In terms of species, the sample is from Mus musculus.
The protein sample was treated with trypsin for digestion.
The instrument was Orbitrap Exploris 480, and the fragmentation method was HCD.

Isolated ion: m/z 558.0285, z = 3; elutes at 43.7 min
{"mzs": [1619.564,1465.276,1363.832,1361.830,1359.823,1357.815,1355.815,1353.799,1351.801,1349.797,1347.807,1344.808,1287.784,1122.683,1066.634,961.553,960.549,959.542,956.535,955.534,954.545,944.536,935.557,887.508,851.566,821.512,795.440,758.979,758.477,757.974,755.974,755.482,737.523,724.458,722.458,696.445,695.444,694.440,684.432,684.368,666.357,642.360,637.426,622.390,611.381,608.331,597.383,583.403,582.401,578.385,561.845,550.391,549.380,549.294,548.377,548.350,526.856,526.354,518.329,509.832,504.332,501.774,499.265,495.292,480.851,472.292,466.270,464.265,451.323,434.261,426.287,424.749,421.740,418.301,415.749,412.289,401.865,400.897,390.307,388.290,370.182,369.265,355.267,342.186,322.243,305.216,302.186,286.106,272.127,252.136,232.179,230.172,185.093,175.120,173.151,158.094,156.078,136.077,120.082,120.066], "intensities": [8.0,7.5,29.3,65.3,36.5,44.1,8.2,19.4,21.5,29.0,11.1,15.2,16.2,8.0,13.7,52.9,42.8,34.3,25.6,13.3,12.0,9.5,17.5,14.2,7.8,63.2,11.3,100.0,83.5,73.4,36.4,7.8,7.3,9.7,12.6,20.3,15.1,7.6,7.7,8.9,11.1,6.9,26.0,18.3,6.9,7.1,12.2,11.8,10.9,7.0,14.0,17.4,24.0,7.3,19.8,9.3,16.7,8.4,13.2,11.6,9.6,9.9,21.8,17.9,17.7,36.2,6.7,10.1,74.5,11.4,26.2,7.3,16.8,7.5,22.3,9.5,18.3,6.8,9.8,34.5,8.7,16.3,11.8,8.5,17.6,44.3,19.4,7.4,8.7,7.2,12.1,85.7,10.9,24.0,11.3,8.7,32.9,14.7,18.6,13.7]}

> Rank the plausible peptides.
[TMTpro]-K[TMTpro]NPSSVK[TMTpro]
Estimated probability: 0.99

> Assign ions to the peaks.
- 451.323: y1
- 821.512: y5
- 305.216: whole tag
- 426.287: b2²⁺
- 637.426: y3
- 935.557: y6
- 550.391: y2
- 369.265: b1²⁺
- 561.845: b5²⁺
- 518.329: b4²⁺
- 724.458: y4
- 1122.683: b5
- 851.566: b2
- 737.523: b1
- 611.381: b6²⁺